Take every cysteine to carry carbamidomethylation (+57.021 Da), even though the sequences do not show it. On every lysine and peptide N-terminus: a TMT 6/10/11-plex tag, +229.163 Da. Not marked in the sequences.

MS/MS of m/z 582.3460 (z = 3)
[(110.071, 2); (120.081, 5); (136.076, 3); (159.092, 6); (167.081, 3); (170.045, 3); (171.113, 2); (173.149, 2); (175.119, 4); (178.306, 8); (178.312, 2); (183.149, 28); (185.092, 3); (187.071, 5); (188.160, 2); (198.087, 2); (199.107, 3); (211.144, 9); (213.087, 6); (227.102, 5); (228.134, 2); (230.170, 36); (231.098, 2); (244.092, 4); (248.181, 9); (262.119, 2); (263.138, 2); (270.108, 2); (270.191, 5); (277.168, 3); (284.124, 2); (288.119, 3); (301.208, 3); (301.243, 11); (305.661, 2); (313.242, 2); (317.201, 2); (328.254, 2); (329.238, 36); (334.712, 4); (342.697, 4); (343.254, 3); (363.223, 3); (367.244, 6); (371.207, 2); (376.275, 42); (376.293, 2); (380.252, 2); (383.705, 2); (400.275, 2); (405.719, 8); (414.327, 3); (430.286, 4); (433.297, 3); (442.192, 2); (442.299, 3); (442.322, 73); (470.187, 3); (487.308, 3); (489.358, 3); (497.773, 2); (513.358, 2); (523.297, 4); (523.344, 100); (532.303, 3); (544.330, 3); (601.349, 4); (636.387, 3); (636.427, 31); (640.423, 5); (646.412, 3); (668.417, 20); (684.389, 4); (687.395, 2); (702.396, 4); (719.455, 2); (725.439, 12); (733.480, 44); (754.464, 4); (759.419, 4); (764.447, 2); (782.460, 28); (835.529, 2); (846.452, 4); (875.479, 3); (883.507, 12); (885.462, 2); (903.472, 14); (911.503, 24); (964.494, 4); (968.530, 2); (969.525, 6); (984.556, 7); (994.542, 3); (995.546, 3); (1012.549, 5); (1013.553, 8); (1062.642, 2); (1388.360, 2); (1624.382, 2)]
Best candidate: VLPEGGETPIFK, 0.95
Modifications: only the fixed ones; Molecular formula: C76[13C]8H135N15[15N]2O22; Theoretical neutral mass: 1744.0177 Da; Mass error: -0.9 ppm; Intensity explained: 73%; Order taken from the database: P3-E4
Assignments: y1 = 376.275, y2 = 523.344, y3 = 636.427, y4 = 733.480, y4 2+ = 367.244, b1 = 329.238, b2 = 442.322, b4 = 668.417, b5 = 725.439, b6 = 782.460, b7 = 911.503, b8 = 1012.549, b6-H2O = 764.447, b8-H2O = 994.542, a1 = 301.243, a2 = 414.327, a4 = 640.423, a6 = 754.464, a7 = 883.507, a8 = 984.556, TP-CO internal = 171.113, LP-CO internal = 183.149, EG internal = 187.071, TP internal = 199.107, LP internal = 211.144, ET-H2O internal = 213.087, PE internal = 227.102, ET internal = 231.098, EGG internal = 244.092, GET-H2O internal = 270.108, PEG internal = 284.124, GET internal = 288.119, PEGGE internal = 470.187, F immonium = 120.081, cleaved tag = 230.170, b8-H2O isotope = 995.546

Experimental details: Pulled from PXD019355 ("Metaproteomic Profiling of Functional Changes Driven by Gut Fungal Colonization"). Material from Mus musculus was analysed. Sample details: material: jejunal tissue. The enzyme used for digestion was trypsin. MS2 spectra: HCD, acquired on Orbitrap Fusion Lumos.